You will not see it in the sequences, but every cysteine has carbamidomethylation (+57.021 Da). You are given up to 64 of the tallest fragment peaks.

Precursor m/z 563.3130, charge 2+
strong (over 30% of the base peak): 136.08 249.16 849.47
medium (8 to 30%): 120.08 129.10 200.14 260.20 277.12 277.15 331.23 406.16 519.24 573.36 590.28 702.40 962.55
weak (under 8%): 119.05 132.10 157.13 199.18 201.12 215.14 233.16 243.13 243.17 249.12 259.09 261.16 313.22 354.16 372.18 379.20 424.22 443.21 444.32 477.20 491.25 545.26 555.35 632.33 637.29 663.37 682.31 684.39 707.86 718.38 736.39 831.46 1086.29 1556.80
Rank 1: YLFEEIAKI
Confidence in the match: 0.99
Elemental formula: C55H84N10O15; Theoretical neutral mass: 1124.6118 Da; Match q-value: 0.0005; Stretches of unproven order: none
Fragment assignments: 120.08 -> imm F; 132.10 -> y1; 136.08 -> imm Y; 200.14 -> internal-AK; 215.14 -> internal-EI-CO; 233.16 -> internal-LF-CO; 243.13 -> internal-EI; 243.17 -> y2-NH3; 249.12 -> internal-FE-CO; 249.16 -> a2; 259.09 -> internal-EE; 260.20 -> y2; 261.16 -> internal-LF; 277.12 -> internal-FE; 277.15 -> b2; 313.22 -> y3-H2O; 331.23 -> y3; 354.16 -> internal-EEI-H2O; 372.18 -> internal-EEI; 406.16 -> internal-FEE; 424.22 -> b3; 443.21 -> internal-EEIA; 444.32 -> y4; 519.24 -> internal-LFEE; 555.35 -> y5-H2O; 573.36 -> y5; 682.31 -> b5; 684.39 -> y6-H2O; 702.40 -> y6; 831.46 -> y7-H2O; 849.47 -> y7; 962.55 -> y8

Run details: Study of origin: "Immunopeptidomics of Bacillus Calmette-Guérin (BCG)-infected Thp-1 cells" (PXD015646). Recorded for this sample: organism: Homo sapiens infected with Mycobacterium bovis BCG; strain: THP-1; material: macrophage-like cells (PMA-differentiated); treatment: infection with BCG-GFP; extract: HLA class I-bound peptides (W6/32 immunoprecipitation); fraction: pooled even HPLC fractions. Was there a digestion step? No, the peptides were measured without protease treatment. Measured on Orbitrap Fusion Lumos.